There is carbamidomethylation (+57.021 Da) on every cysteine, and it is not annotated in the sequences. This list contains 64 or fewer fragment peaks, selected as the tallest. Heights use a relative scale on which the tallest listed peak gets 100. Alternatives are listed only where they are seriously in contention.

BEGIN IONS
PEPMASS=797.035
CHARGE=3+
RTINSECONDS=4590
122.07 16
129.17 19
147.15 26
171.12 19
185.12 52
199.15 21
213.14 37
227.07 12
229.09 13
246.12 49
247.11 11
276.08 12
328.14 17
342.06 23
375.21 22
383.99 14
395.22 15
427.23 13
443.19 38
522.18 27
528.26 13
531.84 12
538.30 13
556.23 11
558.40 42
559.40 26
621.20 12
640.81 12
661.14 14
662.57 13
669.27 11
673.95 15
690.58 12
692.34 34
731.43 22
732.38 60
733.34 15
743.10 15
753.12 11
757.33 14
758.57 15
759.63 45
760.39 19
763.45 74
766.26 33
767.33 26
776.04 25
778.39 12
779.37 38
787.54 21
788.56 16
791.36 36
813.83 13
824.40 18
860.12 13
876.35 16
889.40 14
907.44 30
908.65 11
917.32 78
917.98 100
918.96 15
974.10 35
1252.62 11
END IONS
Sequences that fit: {"TPEDIGEEQRTQELAAMEDAR": "99%"}
PTMs: none
Formula: C96H157N29O40S
Calculated monoisotopic mass: 2388.0863 Da
Bond coverage: 12 of 20
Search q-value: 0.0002
Source protein: Pleckstrin homology-like domain family B member 2 (Phldb2, Q8K1N2)
Residues: 570-590
Residues the ladder does not order: T1-P2, Q9-E13, M17-D19, A20-R21
Labelled peaks: [(246.12, "y2"), (621.20, "y5"), (692.34, "y6"), (763.45, "y7"), (876.35, "y8"), (759.63, "y13(2+)"), (824.40, "y14(2+)"), (889.40, "y15(2+)"), (917.32, "y16(2+)"), (974.10, "y17(2+)"), (199.15, "b2"), (328.14, "b3"), (443.19, "b4"), (556.23, "b5"), (757.33, "b13(2+)"), (813.83, "b14(2+)"), (229.09, "y2-NH3"), (538.30, "b5-H2O"), (171.12, "a2"), (528.26, "a5"), (791.36, "prec-H2O(3+)")]

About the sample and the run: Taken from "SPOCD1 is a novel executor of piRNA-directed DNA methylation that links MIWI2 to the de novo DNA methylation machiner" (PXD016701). organism=Mus musculus. Sample conditions: material: foetal testis; time: embryonic day 16.5; genotype: wild type; treatment: benzonase; extract: anti-HA immunoprecipitation. The digestion used trypsin. How were the spectra acquired? On Orbitrap Fusion Lumos, using HCD. Fragments were measured at unit resolution, so match them within 0.5 m/z.